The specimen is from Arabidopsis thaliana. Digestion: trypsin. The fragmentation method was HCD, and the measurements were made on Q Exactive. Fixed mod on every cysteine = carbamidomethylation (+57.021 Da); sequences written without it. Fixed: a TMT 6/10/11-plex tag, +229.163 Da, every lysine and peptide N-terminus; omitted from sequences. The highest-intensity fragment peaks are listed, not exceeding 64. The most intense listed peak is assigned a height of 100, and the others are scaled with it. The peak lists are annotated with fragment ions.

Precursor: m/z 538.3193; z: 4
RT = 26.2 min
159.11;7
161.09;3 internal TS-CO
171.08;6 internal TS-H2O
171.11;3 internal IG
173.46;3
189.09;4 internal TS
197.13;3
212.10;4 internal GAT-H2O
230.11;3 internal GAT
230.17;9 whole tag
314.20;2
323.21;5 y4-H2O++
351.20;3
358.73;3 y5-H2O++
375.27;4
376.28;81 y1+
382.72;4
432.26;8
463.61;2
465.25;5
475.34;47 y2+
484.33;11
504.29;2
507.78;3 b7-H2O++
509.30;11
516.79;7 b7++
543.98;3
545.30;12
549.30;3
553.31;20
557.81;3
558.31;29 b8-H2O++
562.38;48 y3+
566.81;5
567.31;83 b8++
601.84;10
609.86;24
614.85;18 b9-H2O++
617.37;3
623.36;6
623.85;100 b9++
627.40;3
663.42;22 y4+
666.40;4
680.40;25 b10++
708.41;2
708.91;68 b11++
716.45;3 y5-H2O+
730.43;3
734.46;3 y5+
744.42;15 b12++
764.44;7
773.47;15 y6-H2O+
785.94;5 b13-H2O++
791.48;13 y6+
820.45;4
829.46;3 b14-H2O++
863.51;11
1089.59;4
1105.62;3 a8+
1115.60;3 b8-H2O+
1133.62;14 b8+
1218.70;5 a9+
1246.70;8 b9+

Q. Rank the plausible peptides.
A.
1) DRPFVTSTIIGATSVK (confident, 99%)

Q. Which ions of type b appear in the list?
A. b7, b8, b9, b10, b11 and b12.